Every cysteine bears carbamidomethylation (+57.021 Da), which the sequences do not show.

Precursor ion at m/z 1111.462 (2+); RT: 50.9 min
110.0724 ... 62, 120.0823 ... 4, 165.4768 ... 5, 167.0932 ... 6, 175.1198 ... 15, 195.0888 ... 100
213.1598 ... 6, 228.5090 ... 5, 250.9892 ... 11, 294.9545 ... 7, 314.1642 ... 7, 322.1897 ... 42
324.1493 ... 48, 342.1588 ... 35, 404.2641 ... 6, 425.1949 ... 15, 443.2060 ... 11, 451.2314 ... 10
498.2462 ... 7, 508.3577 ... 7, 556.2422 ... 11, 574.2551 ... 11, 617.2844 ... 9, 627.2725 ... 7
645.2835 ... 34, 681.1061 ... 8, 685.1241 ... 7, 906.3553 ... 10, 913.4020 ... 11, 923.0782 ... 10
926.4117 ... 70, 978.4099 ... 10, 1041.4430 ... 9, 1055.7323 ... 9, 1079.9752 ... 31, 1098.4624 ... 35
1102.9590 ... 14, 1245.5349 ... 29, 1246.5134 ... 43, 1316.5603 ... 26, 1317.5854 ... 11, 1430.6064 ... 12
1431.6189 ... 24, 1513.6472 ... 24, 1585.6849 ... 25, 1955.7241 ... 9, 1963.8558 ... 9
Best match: HGFTMAM[+15.9949]NAFGDMTNEEFR - 99%
Modifications: oxidation on M7; Theoretical neutral mass: 2220.9027 Da; Matched intensity: 72%; Bond coverage: 14 of 18; Protein's organism: Homo sapiens; Observed mass: 2220.909 Da
Peak annotations: 110.0724 is immonium H | 120.0823 is immonium F | 167.0932 is a2+ | 175.1198 is y1+ | 195.0888 is b2+ | 314.1642 is a3+ | 322.1897 is y2+ | 324.1493 is b3-H2O+ | 342.1588 is b3+ | 425.1949 is b4-H2O+ | 443.2060 is b4+ | 451.2314 is y3+ | 556.2422 is b5-H2O+ | 574.2551 is b5+ | 627.2725 is b6-H2O+ | 645.2835 is b6+ | 906.3553 is b8+ | 913.4020 is b9-CH4SO+ | 926.4117 is y7+ | 1041.4430 is y8+ | 1098.4624 is y9+ | 1102.9590 is p-NH3++ | 1245.5349 is y10+ | 1316.5603 is y11+ | 1430.6064 is y12+ | 1513.6472 is y13-CH4SO+

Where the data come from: The specimen is from Homo sapiens. The digest was prepared with trypsin. These are HCD spectra.